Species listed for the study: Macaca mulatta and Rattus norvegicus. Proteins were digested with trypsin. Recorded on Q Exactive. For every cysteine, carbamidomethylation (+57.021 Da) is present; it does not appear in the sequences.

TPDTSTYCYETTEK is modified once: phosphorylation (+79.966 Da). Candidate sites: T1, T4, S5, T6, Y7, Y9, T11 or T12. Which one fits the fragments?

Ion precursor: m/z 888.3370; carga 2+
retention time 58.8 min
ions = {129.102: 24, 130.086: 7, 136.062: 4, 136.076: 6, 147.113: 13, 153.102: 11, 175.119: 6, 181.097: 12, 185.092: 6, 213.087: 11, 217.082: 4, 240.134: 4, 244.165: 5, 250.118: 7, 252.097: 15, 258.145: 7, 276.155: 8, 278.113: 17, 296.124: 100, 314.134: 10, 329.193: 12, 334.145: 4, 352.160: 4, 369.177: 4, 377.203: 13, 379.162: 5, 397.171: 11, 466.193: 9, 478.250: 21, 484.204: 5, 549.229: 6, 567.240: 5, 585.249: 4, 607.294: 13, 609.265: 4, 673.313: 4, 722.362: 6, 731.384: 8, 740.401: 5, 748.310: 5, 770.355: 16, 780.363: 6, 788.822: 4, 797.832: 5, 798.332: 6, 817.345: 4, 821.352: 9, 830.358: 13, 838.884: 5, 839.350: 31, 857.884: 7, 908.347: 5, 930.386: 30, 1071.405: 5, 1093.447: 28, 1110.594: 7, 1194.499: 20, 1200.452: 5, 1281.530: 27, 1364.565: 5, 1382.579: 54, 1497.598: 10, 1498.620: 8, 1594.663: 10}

Answer: T1 (T(+79.97)PDTSTYCYETTEK). Compatible with y11 at 1382.579, y12 at 1497.598 and y13 at 1594.663: T1. Not compatible: T4. y10 at 1281.530, y11 at 1382.579 and y12 at 1497.598 will fit T1 but will not fit S5. A fit to y9 at 1194.499, y10 at 1281.530 and y11 at 1382.579 is obtained with T1 and not with T6.

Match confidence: 99%
Fragment ions: 129.10 y1-H2O, 130.09 y1-NH3, 136.08 imm Y, 147.11 y1, 181.10 b2-H3PO4, 185.09 internal PD-CO, 213.09 internal PD, 217.08 internal DT, 258.15 y2-H2O, 276.16 y2, 296.12 b3-H3PO4, 314.13 internal PDT, 377.20 y3, 397.17 b4-H3PO4, 478.25 y4, 484.20 b5-H3PO4, 585.25 b6-H3PO4, 607.29 y5, 748.31 b7-H3PO4, 770.36 y6, 788.82 y13-H2O^2, 797.83 y13^2, 798.33 y13^2 iso1, 839.35 parent-H3PO4^2, 908.35 b8-H3PO4, 930.39 y7, 1071.41 b9-H3PO4, 1093.45 y8, 1194.50 y9, 1200.45 b10-H3PO4, 1281.53 y10, 1364.57 y11-H2O, 1382.58 y11, 1497.60 y12, 1594.66 y13